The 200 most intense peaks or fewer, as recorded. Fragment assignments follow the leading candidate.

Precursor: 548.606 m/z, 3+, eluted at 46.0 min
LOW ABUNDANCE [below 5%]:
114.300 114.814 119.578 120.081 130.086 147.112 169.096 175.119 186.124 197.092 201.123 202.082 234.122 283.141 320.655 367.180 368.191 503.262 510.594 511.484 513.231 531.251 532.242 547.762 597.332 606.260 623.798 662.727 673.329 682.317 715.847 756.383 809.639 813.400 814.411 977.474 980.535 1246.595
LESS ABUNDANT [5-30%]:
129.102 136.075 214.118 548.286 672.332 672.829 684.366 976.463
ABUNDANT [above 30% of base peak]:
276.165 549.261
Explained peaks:
  129.102 y1-H2O
  130.086 y1-NH3
  136.075 imm Y
  147.112 y1
  186.124 a2
  197.092 b2-NH3
  214.118 b2
  283.141 b3-H2O
  368.191 internal PGGGV
  531.251 internal PGGGVY
  597.332 y5
  623.798 y12²⁺
  672.332 y13²⁺
  672.829 y13²⁺ M+1
  673.329 y13²⁺ M+2
  684.366 y6
  715.847 y14²⁺
  813.400 y7
  976.463 y8
  977.474 y8 M+1
  1246.595 y12
What it could be: {"VNSPGGGVYESAEIHK": "very high"}
Elemental formula: C71H110N20O25
Intensity explained: 33%
Cleavages seen: 8 of 15
Source protein: Signal peptide peptidase (BATR1942_12500, A0ABM5M090)
Position in protein: 108-123
Protein's organism: Bacillus atrophaeus
Observed mass: 1642.796 Da
Order not fixed by the main ion series: V1-N2, G5-V8, A12-H15

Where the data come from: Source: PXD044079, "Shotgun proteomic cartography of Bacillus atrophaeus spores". The analysed material came from Bacillus atrophaeus ATCC 9372. Recorded for this sample: strain: ATCC 9372; material: spores; extract: SDS-PAGE single band, trypsin digest. Protease used: trypsin. Mass spectrometer: Q Exactive HF.